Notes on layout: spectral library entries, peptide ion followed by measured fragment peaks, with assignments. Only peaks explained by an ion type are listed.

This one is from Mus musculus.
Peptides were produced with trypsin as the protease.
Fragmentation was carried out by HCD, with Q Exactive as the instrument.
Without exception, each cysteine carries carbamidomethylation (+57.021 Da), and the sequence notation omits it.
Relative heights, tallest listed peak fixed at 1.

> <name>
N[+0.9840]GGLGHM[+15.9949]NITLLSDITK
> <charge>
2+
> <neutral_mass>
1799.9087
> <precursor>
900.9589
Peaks
129.102 0.443 = y1-H2O
130.086 0.367 = y1-NH3
147.112 0.445 = y1
230.076 0.179 = b3
230.149 0.201 = y2-H2O
248.160 0.795 = y2
361.243 0.401 = y3
476.270 0.196 = y4
497.724 0.166 = b10-H2O++
506.728 0.164 = b10++
509.246 0.201 = a6
537.238 0.423 = b6
563.305 0.482 = y5
620.277 0.207 = b7-CH4SO
669.372 0.207 = y12-CH4SO++
676.385 0.238 = y6
701.372 0.298 = y12++
789.466 0.197 = y7
798.318 0.151 = b8
811.446 0.217 = y16-CH4SO++
843.453 0.322 = y16++
847.406 0.219 = b9-CH4SO
868.960 1.000 = parent-CH4SO++
890.516 0.447 = y8
911.401 0.259 = b9
1061.538 0.176 = b11-CH4SO
1117.643 0.343 = y10
1125.530 0.210 = b11
1174.618 0.153 = b12-CH4SO
1200.682 0.320 = y11-CH4SO
1264.676 0.183 = y11
1394.760 0.153 = y13-CH4SO
1440.670 0.204 = b14
Reliability: 0.98

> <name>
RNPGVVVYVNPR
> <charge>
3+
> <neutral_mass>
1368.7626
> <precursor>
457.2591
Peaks
112.087 0.024 = imm. R-NH3
136.075 1.000 = imm. Y
158.092 0.032 = y1-NH3
175.118 0.092 = y1
254.148 0.030 = internal PGV
255.144 0.032 = y2-NH3
272.170 0.042 = y2
369.187 0.029 = y3-NH3
386.212 0.031 = y3
425.222 0.047 = b4
485.282 0.098 = y4
496.297 0.067 = a5
524.293 0.135 = b5
595.364 0.053 = a6
623.360 0.108 = b6
648.345 0.129 = y5
722.427 0.039 = b7
747.412 0.096 = y6
Reliability: 0.99